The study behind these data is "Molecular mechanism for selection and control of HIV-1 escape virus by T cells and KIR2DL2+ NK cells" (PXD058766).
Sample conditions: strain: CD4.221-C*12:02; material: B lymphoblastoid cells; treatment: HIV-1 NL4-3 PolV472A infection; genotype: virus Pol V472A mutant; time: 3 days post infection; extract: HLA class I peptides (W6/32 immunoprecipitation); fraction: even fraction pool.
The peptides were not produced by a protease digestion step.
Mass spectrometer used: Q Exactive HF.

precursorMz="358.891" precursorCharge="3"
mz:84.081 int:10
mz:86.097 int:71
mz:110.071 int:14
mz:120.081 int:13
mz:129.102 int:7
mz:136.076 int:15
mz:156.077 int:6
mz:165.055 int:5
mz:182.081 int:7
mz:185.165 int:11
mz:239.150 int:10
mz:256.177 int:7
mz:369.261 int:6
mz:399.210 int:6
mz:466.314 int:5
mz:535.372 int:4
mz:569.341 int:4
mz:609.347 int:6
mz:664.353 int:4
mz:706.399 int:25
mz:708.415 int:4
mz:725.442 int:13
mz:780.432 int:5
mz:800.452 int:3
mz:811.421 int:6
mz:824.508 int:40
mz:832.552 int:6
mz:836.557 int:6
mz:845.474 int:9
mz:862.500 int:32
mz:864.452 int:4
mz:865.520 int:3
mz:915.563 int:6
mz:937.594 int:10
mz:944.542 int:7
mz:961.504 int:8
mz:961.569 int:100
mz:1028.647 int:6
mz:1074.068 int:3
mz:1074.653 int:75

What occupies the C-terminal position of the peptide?
Histidine, symbol H.

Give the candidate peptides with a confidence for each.
LVRPPIRSH (strong, 90%)

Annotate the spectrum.
156.077 y1
399.210 y3
609.347 y5
706.399 y6
862.500 y7
961.569 y8
369.261 b3
466.314 b4
832.552 b7
845.474 y7-NH3
944.542 y8-NH3
185.165 a2
1074.653 p
256.177 VR internal
86.097 imm. L/I
110.071 imm. H

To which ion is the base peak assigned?
m/z 961.569 is y8: the last 8 residues (VRPPIRSH), charge 1+.

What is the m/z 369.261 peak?
The ion b3 gives the peak at m/z 369.261; it corresponds to the first 3 residues (LVR), charge 1+.

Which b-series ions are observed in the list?
b3, b4 and b7.

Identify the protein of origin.
Cytoskeleton-associated protein 2 (CKAP2, Q8WWK9, Homo sapiens), residues 252 to 260.